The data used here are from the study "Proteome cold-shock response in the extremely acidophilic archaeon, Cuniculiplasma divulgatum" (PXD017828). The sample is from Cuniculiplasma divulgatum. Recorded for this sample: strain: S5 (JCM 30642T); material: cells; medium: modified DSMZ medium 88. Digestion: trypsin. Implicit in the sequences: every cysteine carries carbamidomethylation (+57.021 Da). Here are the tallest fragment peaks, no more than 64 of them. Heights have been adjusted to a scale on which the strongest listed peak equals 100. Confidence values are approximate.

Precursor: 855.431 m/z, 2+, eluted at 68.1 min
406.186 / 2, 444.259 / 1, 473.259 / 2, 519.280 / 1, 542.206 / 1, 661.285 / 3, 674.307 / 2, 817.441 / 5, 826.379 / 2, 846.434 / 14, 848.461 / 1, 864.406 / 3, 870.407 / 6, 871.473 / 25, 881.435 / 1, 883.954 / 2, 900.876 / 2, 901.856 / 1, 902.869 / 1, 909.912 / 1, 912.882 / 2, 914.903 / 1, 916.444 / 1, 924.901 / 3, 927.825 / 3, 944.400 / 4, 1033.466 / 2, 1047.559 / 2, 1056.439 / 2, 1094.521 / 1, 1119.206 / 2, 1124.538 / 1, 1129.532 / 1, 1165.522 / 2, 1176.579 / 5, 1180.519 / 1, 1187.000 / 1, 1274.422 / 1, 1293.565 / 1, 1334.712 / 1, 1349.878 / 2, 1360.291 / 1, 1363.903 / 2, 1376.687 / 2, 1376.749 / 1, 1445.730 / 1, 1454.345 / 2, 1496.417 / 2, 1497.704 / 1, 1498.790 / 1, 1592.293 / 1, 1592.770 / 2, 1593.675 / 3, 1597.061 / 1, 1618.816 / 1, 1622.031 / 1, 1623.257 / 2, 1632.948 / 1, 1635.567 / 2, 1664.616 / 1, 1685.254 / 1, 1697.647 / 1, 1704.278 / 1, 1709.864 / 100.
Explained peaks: {"y4": 406.186, "y5": 519.280, "y11": 1176.579, "y13": 1376.687, "y9-17": 916.444, "precursor-18(2+)": 846.434, "precursor": 1709.864}
Peptide candidates:
  YGISIQDAETIISDGK (0.90)
Modified residues: none
Monoisotopic mass: 1708.8519 Da
Intensity explained: 51%
Bond coverage: 4 of 15
Protein: Glutamyl-tRNA(Gln) amidotransferase subunit E (gatE, A0A1R4A958)
Observed mass: 1708.847 Da